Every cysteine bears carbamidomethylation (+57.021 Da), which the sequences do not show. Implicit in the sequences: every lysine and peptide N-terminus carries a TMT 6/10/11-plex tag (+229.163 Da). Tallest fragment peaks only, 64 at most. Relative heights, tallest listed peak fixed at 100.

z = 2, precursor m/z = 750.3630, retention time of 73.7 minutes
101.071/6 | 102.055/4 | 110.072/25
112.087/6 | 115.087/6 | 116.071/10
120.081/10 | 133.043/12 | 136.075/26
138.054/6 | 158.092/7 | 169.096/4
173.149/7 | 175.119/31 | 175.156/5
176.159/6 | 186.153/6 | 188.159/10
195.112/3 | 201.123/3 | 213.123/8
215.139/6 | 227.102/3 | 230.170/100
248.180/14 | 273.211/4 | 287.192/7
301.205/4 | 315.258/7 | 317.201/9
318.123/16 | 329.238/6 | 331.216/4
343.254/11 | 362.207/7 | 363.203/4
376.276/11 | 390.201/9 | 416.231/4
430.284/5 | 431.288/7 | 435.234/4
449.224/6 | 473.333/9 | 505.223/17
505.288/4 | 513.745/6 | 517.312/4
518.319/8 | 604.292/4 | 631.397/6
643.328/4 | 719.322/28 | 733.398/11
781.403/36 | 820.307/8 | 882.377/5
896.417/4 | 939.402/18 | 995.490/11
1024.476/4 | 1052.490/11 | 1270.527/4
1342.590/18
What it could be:
1) CDVDYGLICR, probability 99%
Modifications: only the fixed ones
Theoretical neutral mass: 1498.7111 Da
Precursor error: +0.2 ppm
Intensity explained: 52%
Assignments:
* 230.170 = intact tag
* 781.403 = y6
* 175.119 = y1
* 719.322 = b4
* 136.075 = Imm-Y
* 939.402 = b6
* 505.223 = b2
* 318.123 = y2-NH3
* 133.043 = Imm-C(cam)
* 1052.490 = b7
* 995.490 = y8
* 390.201 = b1
* 362.207 = a1
* 158.092 = y1-NH3
* 112.087 = Imm-R-NH3
* 882.377 = b5
* 604.292 = b3
* 896.417 = y7

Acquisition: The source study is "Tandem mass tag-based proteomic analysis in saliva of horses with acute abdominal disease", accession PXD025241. The sample comes from Equus caballus. The study asks how the salivary proteome of horses changes with acute abdominal disease, to find possible biomarkers. Saliva from diseased horses and healthy horses was labelled with TMT 6-plex and run in multiplexed sets, each containing a pooled internal standard. The sample: material: saliva; mixed conditions: acute abdominal disease and healthy horses with pooled internal standard. Peptides were produced with trypsin as the protease. Mass spectrometer used: Q Exactive Plus.